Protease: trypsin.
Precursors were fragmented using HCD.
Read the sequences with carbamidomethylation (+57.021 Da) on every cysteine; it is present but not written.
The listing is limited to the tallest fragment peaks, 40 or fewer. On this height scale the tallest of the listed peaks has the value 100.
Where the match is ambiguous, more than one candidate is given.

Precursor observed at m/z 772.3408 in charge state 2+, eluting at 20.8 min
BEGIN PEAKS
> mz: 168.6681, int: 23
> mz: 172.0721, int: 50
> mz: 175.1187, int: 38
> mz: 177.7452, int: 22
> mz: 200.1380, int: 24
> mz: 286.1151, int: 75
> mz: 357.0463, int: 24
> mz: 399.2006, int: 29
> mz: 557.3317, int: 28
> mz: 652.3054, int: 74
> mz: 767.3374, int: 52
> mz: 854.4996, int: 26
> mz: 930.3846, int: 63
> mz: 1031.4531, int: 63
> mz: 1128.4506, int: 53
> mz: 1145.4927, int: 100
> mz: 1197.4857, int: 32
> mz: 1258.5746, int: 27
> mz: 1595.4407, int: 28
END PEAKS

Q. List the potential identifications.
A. NGNINTYDAYNER (firm, 99%)

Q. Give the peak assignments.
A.
y9: 1145.4927
b3: 286.1151
y5: 652.3054
y7: 930.3846
y8: 1031.4531
y9-NH3: 1128.4506
y6: 767.3374
b2: 172.0721
y1: 175.1187
b4: 399.2006
y10: 1258.5746

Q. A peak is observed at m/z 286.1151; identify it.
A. m/z 286.1151 represents b3, namely the first 3 residues (NGN), charge 1+.

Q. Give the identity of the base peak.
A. The peak at m/z 1145.4927 is the ion y9, which here means the last 9 residues (NTYDAYNER), charge 1+.

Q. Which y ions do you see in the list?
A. y1, y5, y6, y7, y8, y9 and y10.